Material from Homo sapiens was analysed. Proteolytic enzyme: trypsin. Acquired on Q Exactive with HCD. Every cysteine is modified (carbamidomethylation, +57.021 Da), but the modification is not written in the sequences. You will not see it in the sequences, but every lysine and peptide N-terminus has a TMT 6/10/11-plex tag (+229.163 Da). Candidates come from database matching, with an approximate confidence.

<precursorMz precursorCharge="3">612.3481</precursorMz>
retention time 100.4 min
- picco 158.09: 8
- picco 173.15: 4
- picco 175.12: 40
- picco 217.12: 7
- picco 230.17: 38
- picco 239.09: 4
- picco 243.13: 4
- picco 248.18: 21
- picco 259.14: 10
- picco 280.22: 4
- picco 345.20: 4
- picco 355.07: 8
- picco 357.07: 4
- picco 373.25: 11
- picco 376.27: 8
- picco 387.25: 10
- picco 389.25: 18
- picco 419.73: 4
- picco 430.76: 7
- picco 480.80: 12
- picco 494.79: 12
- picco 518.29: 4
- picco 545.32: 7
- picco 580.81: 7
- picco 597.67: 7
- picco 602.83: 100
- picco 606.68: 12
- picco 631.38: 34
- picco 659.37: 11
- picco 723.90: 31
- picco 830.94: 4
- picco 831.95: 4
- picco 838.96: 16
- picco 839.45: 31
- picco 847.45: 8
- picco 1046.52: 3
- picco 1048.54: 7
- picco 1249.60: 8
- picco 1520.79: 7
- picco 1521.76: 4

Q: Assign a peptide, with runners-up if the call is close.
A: KGESQTDIEITR
Reliability: 99%

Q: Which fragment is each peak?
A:
- y1-NH3, 158.09
- y1, 175.12
- cleaved tag, 230.17
- internal IE, 243.13
- y2-NH3, 259.14
- b3++, 387.25
- y3, 389.25
- b4++, 430.76
- b5++, 494.79
- y4, 518.29
- b6++, 545.32
- b7++, 602.83
- prec-NH3+++, 606.68
- y5, 631.38
- b8++, 659.37
- b9++, 723.90
- y7, 847.45